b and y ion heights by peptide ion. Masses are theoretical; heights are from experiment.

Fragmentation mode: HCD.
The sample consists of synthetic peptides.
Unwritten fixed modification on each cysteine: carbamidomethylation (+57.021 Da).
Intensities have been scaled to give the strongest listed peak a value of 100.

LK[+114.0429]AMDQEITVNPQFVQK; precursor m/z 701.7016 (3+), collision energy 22
{147.113, 7}[y1] {261.158, 3}[y4++] {275.171, 7}[y2] {356.229, 7}[b2] {373.713, 18}[y6++] {374.240, 7}[y3] {401.200, 5}[b6++] {427.266, 3}[b3]
{430.735, 13}[y7++] {465.721, 25}[b7++] {480.269, 6}[y8++] {521.308, 8}[y4] {522.263, 19}[b8++] {530.793, 8}[y9++] {558.307, 6}[b4] {572.787, 53}[b9++]
{587.335, 6}[y10++] {622.321, 7}[b10++] {649.367, 5}[y5] {673.334, 11}[b5] {679.343, 13}[b11++] {746.420, 95}[y6] {791.898, 2}[b13++] {801.392, 13}[b6]
{860.462, 100}[y7] {865.433, 5}[b14++] {914.967, 2}[b15++] {930.435, 65}[b7] {959.531, 34}[y8] {978.996, 2}[b16++] {1043.519, 31}[b8] {1060.579, 57}[y9]
{1144.567, 17}[b9] {1173.663, 7}[y10] {1243.635, 7}[b10] {1357.678, 5}[b11]

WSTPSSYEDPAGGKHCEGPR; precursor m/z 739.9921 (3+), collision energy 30
{274.119, 8}[b2] {329.193, 9}[y3] {375.166, 5}[b3] {378.166, 7}[y6++] {583.280, 67}[y11++] {618.266, 7}[y5] {640.794, 5}[y12++] {705.315, 13}[y13++]
{755.325, 12}[y6] {786.847, 13}[y14++] {830.363, 20}[y15++] {873.879, 18}[y16++] {922.405, 100}[y17++] {972.929, 30}[y18++] {997.463, 6}[y9] {1016.445, 15}[y19++]
{1165.553, 27}[y11] {1280.580, 6}[y12]

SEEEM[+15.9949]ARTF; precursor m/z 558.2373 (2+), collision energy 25
{166.086, 12}[y1] {217.082, 96}[b2] {267.134, 25}[y2] {321.157, 4}[y5++] {346.124, 23}[b3] {385.679, 3}[y6++] {423.235, 23}[y3] {425.174, 7}[b7++]
{450.200, 23}[y7++] {475.167, 11}[b4] {475.698, 13}[b8++] {494.272, 35}[y4] {514.721, 6}[y8++] {622.202, 6}[b5] {641.308, 38}[y5] {693.240, 4}[b6]
{770.350, 52}[y6] {849.341, 20}[b7] {899.393, 100}[y7] {950.388, 8}[b8] {1028.435, 1}[y8]

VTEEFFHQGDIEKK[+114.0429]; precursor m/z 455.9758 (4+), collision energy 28
{201.123, 38}[b2] {261.156, 18}[y1] {316.192, 2}[y4++] {389.251, 11}[y2] {518.293, 13}[y3] {534.775, 24}[y8++] {574.609, 5}[y13+++] {608.309, 22}[y9++]
{631.377, 11}[y4] {681.844, 42}[y10++] {746.365, 100}[y11++] {803.426, 19}[y6] {810.886, 17}[y12++] {931.484, 8}[y7] {1068.543, 3}[y8]

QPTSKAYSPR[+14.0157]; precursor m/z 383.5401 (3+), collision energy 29
{143.597, 5}[y2++] {187.113, 1}[y3++] {189.135, 26}[y1] {268.645, 3}[y4++] {286.187, 56}[y2] {368.211, 13}[y6++] {373.219, 85}[y3] {411.727, 11}[y7++]
{462.251, 16}[y8++] {510.777, 4}[y9++] {536.283, 100}[y4] {607.320, 82}[y5] {735.415, 7}[y6] {822.447, 3}[y7] {923.495, 1}[y8]

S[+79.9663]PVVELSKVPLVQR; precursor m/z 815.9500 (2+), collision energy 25
{175.119, 5}[y1] {303.178, 3}[y2] {364.127, 10}[b3] {402.246, 2}[y3] {463.195, 10}[b4] {584.856, 7}[y10++] {592.238, 6}[b5] {612.383, 38}[y5]
{634.390, 18}[y11++] {683.924, 34}[y12++] {705.322, 3}[b6] {711.451, 16}[y6] {732.451, 100}[y13++] {839.546, 9}[y7] {920.449, 3}[b8] {926.578, 19}[y8]
{1019.517, 10}[b9] {1039.662, 13}[y9] {1168.705, 25}[y10] {1267.773, 8}[y11]

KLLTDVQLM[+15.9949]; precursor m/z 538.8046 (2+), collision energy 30
{166.053, 100}[y1] {242.186, 5}[b2] {279.137, 73}[y2] {335.710, 2}[b6++] {355.270, 12}[b3] {399.740, 5}[b7++] {407.196, 8}[y3] {456.318, 6}[b4]
{506.264, 3}[y4] {571.345, 15}[b5] {621.291, 2}[y5] {670.413, 22}[b6] {722.339, 4}[y6] {798.472, 47}[b7] {835.423, 2}[y7] {911.556, 36}[b8]

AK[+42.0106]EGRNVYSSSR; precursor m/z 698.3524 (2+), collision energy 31
{175.119, 1}[y1] {242.150, 1}[b2] {513.260, 2}[y9++] {698.358, 100}[b6]

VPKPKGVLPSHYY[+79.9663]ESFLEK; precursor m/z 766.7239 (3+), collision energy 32
{147.113, 18}[y1] {197.128, 15}[b2] {276.155, 15}[y2] {325.223, 23}[b3] {389.239, 8}[y3] {458.803, 3}[b9++] {536.308, 3}[y4] {570.848, 6}[b11++]
{579.741, 4}[y8++] {623.340, 6}[y5] {648.271, 14}[y9++] {652.380, 4}[b12++] {740.313, 24}[y11++] {752.383, 4}[y6] {773.895, 4}[b13++] {796.855, 8}[y12++]
{819.545, 13}[b8] {838.416, 6}[b14++] {874.900, 17}[y14++] {881.932, 8}[b15++] {938.948, 19}[y15++] {955.466, 12}[b16++] {987.474, 100}[y16++] {995.412, 12}[y7]
{1012.008, 12}[b17++] {1051.522, 20}[y17++] {1076.529, 13}[b18++] {1100.048, 5}[y18++] {1158.475, 21}[y8] {1382.566, 3}[y10] {1479.619, 12}[y11] {1592.703, 3}[y12]

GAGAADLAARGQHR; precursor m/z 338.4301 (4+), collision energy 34
{129.066, 83}[b2] {175.119, 83}[y1] {186.087, 16}[b3] {249.133, 1}[y4++] {257.124, 5}[b4] {265.816, 2}[y7+++] {312.178, 8}[y2] {327.183, 4}[y5++]
{328.162, 2}[b5] {362.702, 42}[y6++] {389.211, 2}[y11+++] {398.220, 97}[y7++] {440.236, 3}[y3] {443.188, 1}[b6] {454.762, 100}[y8++] {497.258, 26}[y4]
{512.276, 68}[y9++] {547.794, 64}[y10++] {583.313, 1}[y11++] {647.342, 1}[y13++]

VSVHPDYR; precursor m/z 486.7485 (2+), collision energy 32
{175.119, 5}[y1] {187.108, 8}[b2] {275.635, 2}[y4++] {338.182, 100}[y2] {344.164, 42}[y5++] {393.698, 4}[y6++] {423.235, 14}[b4] {437.214, 16}[y7++]
{453.209, 4}[y3] {550.262, 79}[y4] {635.315, 10}[b6] {687.321, 26}[y5] {786.389, 9}[y6] {873.421, 7}[y7]

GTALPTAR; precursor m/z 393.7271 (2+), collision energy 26
{159.076, 5}[b2] {175.119, 3}[y1] {222.632, 13}[y4++] {230.114, 7}[b3] {279.174, 2}[y5++] {343.198, 2}[b4] {347.204, 2}[y3] {444.257, 100}[y4]
{557.341, 12}[y5] {628.378, 22}[y6]